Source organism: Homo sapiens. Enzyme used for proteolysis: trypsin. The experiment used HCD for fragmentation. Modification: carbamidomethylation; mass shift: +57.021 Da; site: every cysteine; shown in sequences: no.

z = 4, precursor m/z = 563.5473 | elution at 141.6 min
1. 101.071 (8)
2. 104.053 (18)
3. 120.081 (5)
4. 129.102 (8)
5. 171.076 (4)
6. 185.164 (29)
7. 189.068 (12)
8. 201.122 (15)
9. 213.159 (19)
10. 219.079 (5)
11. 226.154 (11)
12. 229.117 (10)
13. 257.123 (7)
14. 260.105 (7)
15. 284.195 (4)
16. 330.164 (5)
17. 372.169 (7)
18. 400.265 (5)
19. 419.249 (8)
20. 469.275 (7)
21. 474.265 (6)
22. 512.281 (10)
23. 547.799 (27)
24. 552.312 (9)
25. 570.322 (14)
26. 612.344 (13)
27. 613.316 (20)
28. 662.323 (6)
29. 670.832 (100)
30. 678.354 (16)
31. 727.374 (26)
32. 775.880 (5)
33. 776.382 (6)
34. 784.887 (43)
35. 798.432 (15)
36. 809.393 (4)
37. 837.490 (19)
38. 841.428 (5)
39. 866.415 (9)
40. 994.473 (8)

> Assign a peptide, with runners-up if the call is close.
VLAGQTLDIN[Deamidated]MAGEPKPDRPK (very strong, 99%)

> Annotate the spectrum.
400.265 (y3), 612.344 (y5), 837.490 (y7), 419.249 (y7²⁺), 512.281 (y9²⁺), 547.799 (y10²⁺), 613.316 (y11²⁺), 670.832 (y12²⁺), 727.374 (y13²⁺), 784.887 (y14²⁺), 841.428 (y15²⁺), 213.159 (b2), 284.195 (b3), 469.275 (b5), 570.322 (b6), 798.432 (b8), 129.102 (y1-H2O), 226.154 (y2-H2O), 662.323 (y12-NH3²⁺), 775.880 (y14-H2O²⁺), 552.312 (b6-H2O), 185.164 (a2), 201.122 (internal-LD-CO), 229.117 (internal-LD), 257.123 (internal-AGQ), 260.105 (internal-MAG), 330.164 (internal-TLD), 101.071 (imm(Q)), 104.053 (imm(M)), 776.382 (y14-H2O²⁺ isotope)

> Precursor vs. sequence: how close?
The m/z calculates to 563.5492, so the error is -3.4 ppm.

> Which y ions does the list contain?
y3, y5, y7, y9, y10, y11, y12, y13, y14 and y15.